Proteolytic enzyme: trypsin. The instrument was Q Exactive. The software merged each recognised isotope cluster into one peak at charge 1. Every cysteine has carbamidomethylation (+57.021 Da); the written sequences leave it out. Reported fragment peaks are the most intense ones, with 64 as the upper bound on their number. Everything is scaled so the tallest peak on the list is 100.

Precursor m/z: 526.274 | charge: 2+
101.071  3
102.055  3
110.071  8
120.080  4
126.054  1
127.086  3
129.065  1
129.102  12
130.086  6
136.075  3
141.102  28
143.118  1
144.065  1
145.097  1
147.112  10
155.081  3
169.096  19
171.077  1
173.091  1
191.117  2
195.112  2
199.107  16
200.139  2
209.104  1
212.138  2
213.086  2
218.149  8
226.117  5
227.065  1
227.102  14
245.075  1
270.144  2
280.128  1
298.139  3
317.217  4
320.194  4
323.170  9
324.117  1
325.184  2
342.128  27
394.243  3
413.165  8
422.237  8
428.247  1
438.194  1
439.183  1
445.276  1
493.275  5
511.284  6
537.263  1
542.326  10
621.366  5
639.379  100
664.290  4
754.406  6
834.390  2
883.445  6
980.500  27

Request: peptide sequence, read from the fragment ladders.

A neutral mass of 1050.533 Da follows from the precursor at m/z 526.274 with charge 2+.

y series | from C-terminus | start H2O + H+ (19.018):
y1 147.112: +128.094 = K
y2 218.149: +71.037 = A
y3 317.217: +99.068 = V
y4 445.276: +128.059 = Q
y5 542.326: +97.050 = P
y6 639.379: +97.053 = P
y7 754.406: +115.027 = D
y8 883.445: +129.039 = E
y9 980.500: +97.055 = P
Step from the final y ion to the whole peptide (MH+): 71.04 = A

b ladder (N-terminus first), start = proton (1.007):
b2 169.096: +168.089 = a gap that could be A + P
b3 298.139: +129.043 = E
b4 413.165: +115.026 = D
b? 834.390: +421.225 = a stretch of undetermined residues
Going from the last b ion to the whole peptide (MH+ minus water): 199.14 = a gap that could be A + K

This spectrum was matched to APEDPPQVAK, which has a computed mass of 1050.535 Da.

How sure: firm
Identified fragments: y1 147.112, y2 218.149, y3 317.217, y4 445.276, y5 542.326, y6 639.379, y6++ 320.194, y7 754.406, y8 883.445, y9 980.500, b2 169.096, b3 298.139, b4 413.165, b8 834.390, y1-H2O 129.102, y1-NH3 130.086, y2-H2O 200.139, y4-NH3 428.247, b3-H2O 280.128, a2 141.102, a3 270.144, PP internal 195.112, PE-CO internal 199.107, DP internal 213.086, PQ internal 226.117, ED-H2O internal 227.065, PE internal 227.102, ED internal 245.075, PPQ internal 323.170, PED-H2O internal 324.117, PQV internal 325.184, PED internal 342.128, PPQV internal 422.237, DPPQ internal 438.194, PEDP internal 439.183, PPQVA internal 493.275, PEDPPQ internal 664.290, imm Q 101.071, imm E 102.055